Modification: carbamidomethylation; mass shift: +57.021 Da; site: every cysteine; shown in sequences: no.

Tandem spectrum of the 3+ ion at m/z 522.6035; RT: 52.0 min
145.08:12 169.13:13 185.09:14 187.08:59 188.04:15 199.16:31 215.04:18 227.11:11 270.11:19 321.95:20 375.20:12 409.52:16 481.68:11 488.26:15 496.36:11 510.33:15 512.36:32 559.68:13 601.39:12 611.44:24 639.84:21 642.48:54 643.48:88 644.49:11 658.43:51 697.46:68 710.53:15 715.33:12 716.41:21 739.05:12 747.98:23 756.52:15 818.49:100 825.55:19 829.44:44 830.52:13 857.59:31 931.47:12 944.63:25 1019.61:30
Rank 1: ATDCVGHDVVTLLR(+10) (near certain)
Molecular formula: C59[13C]6H110N16[15N]4O22S
Error: -1.3 ppm
Share of listed intensity explained: 34%
Cleavages seen: 11 of 13
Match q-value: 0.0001
Peak labels: 145.08: a2; 185.09: y1; 270.11: b3-H2O; 321.95: y8 3+; 481.68: y8 2+; 510.33: y9 2+; 512.36: y4; 559.68: y10 2+; 611.44: y5; 639.84: y11 2+; 697.46: y12 2+; 710.53: y6; 739.05: y13-H2O 2+; 747.98: y13 2+; 825.55: y7; 1019.61: y9

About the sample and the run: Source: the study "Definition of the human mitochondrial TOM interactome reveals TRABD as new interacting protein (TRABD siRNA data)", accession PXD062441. Taxonomy: Homo sapiens. Conditions of this sample: strain: HEK293 Flp-In T-REx; material: whole cell lysate; medium: SILAC DMEM high glucose with 10% dialyzed FBS; time: 72 h after siRNA transfection; silac mix: TRABD siRNA versus non-targeting siRNA. Cleavage enzyme: trypsin. The instrument was Orbitrap Ascend, and the fragmentation method was HCD. MS2 resolution: low (0.5 m/z tolerance).